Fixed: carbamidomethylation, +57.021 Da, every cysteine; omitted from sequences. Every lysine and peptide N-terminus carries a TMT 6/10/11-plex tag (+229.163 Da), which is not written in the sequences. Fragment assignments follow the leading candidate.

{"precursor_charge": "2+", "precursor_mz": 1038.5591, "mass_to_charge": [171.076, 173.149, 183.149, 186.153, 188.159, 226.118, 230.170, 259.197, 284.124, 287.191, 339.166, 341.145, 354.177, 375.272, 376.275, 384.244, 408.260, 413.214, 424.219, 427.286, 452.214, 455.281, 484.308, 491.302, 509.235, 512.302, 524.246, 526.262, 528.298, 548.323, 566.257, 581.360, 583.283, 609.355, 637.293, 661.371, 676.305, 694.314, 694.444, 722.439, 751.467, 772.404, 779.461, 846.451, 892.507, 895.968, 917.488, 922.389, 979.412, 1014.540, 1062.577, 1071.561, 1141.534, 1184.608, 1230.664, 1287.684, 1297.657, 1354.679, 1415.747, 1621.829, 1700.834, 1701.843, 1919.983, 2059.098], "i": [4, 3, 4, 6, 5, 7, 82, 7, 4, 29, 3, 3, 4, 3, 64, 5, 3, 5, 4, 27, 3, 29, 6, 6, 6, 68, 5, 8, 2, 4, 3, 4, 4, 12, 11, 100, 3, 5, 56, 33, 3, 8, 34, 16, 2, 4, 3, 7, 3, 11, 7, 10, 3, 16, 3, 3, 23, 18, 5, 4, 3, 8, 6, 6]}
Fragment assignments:
376.28,y1 +K
491.30,y2 +D
548.32,y3 +G
661.37,y4 +P(ox)
846.45,y6 +GQ
917.49,y7 +A
1014.54,y8 +P
1071.56,y9 +G
1184.61,y10 +P(ox)
1297.66,y11 +P(ox)
1354.68,y12 +G
1621.83,y15 +GPI
287.19,b1 +G
384.24,b2 +P
455.28,b3 +A
512.30,b4 +G
609.36,b5 +P
722.44,b6 +I
779.46,b7 +G
892.51,b8 +P(ox)
1062.58,b10 +P(ox)G
1230.66,b12 +PA
1287.68,b13 +G
1415.75,b14 +Q
1700.83,b17 +P(ox)GD
772.40,y5-NH3
259.20,a1
427.29,a3
484.31,a4
581.36,a5
694.44,a6
751.47,a7
171.08,int(GP(ox))
226.12,int(PAG)
284.12,int(GP(ox)P(ox))
339.17,int(P(ox)GPA)
341.15,int(GP(ox)P(ox)G)
354.18,int(PAGQ)
452.21,int(P(ox)P(ox)GPA)
509.24,int(P(ox)P(ox)GPAG)
524.25,int(P(ox)GPAGQ)
230.17,cleaved tag
Ranked matches:
#1 GPAGPIGP(ox)P(ox)GPAGQP(ox)GDK, probability 90%
Elemental formula: C85[13C]8H148N22[15N]2O29
Theoretical neutral mass: 2075.1053 Da
Mass error: -0.8 ppm
Intensity explained: 88%
Backbone bonds with an ion: 17 of 17
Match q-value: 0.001
Protein match: Collagen alpha-1(III) chain (Col3a1, P08121)
Taxon: Mus musculus

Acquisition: The sample was prepared from Mus musculus. Sample conditions: strain: C57BL/6J; genotype: wild type. Proteolysis: trypsin. Source instrument: Orbitrap Fusion Lumos.